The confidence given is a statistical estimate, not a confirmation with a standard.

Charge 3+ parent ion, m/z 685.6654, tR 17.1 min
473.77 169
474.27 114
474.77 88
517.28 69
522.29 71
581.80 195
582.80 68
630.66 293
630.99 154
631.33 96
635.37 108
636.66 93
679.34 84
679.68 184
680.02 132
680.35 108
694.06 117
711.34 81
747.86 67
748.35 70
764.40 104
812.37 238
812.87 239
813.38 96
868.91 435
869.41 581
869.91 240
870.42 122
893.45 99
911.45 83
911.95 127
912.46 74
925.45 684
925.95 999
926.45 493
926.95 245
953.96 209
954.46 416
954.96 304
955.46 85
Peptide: ARKMKDTDSEEEIREAF
How sure: probable
Formula: C85H139N25O32S | Share of listed intensity explained: 12% | Backbone bonds with an ion: 6 of 16 | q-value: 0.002 | Protein: Calmodulin-1 (CALM1, P0DP23) | Position in protein: 74-90 | Termini: one end was not made by the enzyme
Assignments: 473.77 (b8²⁺), 517.28 (b9²⁺), 522.29 (y4), 581.80 (b10²⁺), 635.37 (y5), 679.68 (p-H2O³⁺), 764.40 (y6), 893.45 (y7)

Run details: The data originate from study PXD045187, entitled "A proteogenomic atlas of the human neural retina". Organism(s): Homo sapiens. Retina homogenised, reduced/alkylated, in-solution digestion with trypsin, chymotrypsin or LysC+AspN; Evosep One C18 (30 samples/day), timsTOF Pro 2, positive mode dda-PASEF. Sample details: material: neural retina; clinical group: healthy (no visual impairment). The protein sample was treated with chymotrypsin for digestion. Note that the instrument was timsTOF Pro 2. Expect fragment mass errors of up to 0.5 m/z.